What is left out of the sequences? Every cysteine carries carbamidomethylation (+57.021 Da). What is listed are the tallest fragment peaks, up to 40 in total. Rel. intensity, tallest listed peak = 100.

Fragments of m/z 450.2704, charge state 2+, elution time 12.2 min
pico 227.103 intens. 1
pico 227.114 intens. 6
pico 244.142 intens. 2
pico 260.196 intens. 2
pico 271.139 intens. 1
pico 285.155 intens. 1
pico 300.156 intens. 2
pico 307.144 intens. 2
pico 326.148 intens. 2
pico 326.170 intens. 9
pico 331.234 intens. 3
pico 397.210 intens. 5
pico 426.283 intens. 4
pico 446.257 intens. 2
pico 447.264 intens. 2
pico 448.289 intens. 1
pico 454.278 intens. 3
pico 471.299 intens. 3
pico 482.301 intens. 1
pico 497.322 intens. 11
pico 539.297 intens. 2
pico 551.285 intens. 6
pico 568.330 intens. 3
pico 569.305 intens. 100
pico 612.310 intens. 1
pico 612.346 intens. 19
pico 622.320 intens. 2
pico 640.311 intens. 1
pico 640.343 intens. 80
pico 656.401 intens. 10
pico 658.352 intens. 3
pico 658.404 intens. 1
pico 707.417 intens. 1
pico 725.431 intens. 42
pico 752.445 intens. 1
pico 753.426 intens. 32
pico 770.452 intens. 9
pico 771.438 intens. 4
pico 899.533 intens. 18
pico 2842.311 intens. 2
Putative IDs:
- SRPIDALK (almost certain, 99%)
Matched intensity: 85% | Bond coverage: 5 of 7 | Neutral mass: 898.526 Da
Explained peaks: 227.114 b2-NH3, 244.142 b2, 260.196 y2, 285.155 b5++, 300.156 internal IDA, 326.170 internal PID, 331.234 y3, 397.210 internal PIDA, 426.283 a4, 446.257 y4, 454.278 b4, 569.305 b5, 612.346 a6, 640.343 b6, 656.401 y6, 725.431 a7, 753.426 b7, 899.533 precursor

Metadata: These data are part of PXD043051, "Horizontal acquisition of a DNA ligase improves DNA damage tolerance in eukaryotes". The sample was obtained from Adineta vaga. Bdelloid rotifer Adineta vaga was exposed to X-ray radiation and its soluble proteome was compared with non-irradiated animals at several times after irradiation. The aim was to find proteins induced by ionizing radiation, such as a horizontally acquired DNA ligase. The sample: material: whole animal soluble protein extract. Protease for the digest: trypsin. The instrument used was timsTOF Pro.